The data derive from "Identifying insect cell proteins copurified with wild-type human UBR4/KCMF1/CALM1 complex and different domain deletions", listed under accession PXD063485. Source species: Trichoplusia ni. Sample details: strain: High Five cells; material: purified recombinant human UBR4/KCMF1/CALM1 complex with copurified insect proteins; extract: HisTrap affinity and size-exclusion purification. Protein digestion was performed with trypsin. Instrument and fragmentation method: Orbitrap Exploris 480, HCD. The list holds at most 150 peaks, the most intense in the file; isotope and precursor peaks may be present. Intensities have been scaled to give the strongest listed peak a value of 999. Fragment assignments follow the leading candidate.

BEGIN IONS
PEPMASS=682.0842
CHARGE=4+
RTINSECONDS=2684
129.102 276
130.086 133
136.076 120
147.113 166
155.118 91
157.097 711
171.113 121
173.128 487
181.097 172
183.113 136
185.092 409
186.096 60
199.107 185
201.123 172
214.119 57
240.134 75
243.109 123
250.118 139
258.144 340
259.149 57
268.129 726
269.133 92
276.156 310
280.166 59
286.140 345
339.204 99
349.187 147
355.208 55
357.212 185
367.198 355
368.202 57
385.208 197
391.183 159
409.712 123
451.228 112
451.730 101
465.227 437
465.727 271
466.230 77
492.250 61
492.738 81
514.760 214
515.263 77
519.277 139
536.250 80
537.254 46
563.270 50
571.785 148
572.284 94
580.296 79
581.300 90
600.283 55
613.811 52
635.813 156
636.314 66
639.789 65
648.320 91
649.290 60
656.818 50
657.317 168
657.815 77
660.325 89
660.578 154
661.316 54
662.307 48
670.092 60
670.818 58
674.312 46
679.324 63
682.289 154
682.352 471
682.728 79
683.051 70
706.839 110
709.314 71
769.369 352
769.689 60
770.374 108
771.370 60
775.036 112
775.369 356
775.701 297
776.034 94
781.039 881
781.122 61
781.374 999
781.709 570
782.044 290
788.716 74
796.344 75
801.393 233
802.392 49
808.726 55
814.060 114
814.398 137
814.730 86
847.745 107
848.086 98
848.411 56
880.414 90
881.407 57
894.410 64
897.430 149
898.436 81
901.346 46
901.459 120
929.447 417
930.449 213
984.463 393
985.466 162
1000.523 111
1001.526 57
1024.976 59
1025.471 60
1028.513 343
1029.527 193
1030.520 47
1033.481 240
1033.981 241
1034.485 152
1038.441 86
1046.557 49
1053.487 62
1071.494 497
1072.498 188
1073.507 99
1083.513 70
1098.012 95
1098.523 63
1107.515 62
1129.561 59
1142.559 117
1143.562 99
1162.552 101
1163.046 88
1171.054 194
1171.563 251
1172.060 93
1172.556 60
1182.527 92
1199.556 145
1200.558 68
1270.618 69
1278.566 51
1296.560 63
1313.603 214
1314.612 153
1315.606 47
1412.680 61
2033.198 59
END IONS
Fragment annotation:
* 147.113 = y1
* 276.156 = y2
* 391.183 = y3
* 519.277 = y4
* 769.369 = y6
* 897.430 = y7
* 984.463 = y8
* 492.738 = y8++
* 1071.494 = y9
* 536.250 = y9++
* 1199.556 = y10
* 600.283 = y10++
* 1313.603 = y11
* 1412.680 = y12
* 706.839 = y12++
* 1171.054 = y20++
* 781.039 = y20+++
* 814.060 = y21+++
* 847.745 = y22+++
* 660.325 = y23++++
* 185.092 = b2
* 286.140 = b3
* 385.208 = b4
* 129.102 = y1-H2O
* 130.086 = y1-NH3
* 880.414 = y7-NH3
* 1053.487 = y9-H2O
* 1182.527 = y10-NH3
* 1296.560 = y11-NH3
* 1162.552 = y20-NH3++
* 268.129 = b3-H2O
* 367.198 = b4-H2O
* 648.320 = b12-H2O++
* 157.097 = a2
* 258.144 = a3
* 357.212 = a4
* 171.113 = int PT-CO
* 173.128 = int TV-CO
* 181.097 = int PT-H2O
* 183.113 = int TV-H2O
* 199.107 = int PT
* 201.123 = int TV
* 214.119 = int VN
* 243.109 = int NQ
* 355.208 = int PTR
* 581.300 = int PTRPE
* 674.312 = int PEGYQV
* 136.076 = imm(Y)
* 186.096 = b2 isotope
* 259.149 = a3 isotope
* 269.133 = b3-H2O isotope
* 368.202 = b4-H2O isotope
* 660.578 = y23++++ isotope
* 770.374 = y6 isotope
* 781.374 = y20+++ isotope
* 781.709 = y20+++ 2nd isotope
* 782.044 = y20+++ 3rd isotope
* 814.398 = y21+++ isotope
* 814.730 = y21+++ 2nd isotope
* 848.086 = y22+++ isotope
* 898.436 = y7 isotope
* 985.466 = y8 isotope
* 1072.498 = y9 isotope
* 1073.507 = y9 2nd isotope
* 1163.046 = y20-NH3++ isotope
* 1171.563 = y20++ isotope
* 1172.060 = y20++ 2nd isotope
* 1172.556 = y20++ 3rd isotope
* 1200.558 = y10 isotope
* 1314.612 = y11 isotope
* 1315.606 = y11 2nd isotope
Call: SPTVPTRPEGYQVNQSSQSYKDEK
Estimated confidence: confident, 99%
Modified residues: none | Chemical formula: C116H181N33O43 | Calculated monoisotopic mass: 2724.2991 Da | Precursor mass error: +3.1 ppm | Explained intensity: 61% | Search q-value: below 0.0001 | Source protein: Talin-1 isoform X1 (LOC113499982, A0A7E5W6Y1) | Location: 3224-3247 | Protein's organism: Trichoplusia ni | Precursor neutral mass: 2724.308 Da | Order not fixed by the main ion series: P5-Q12, S19-Y20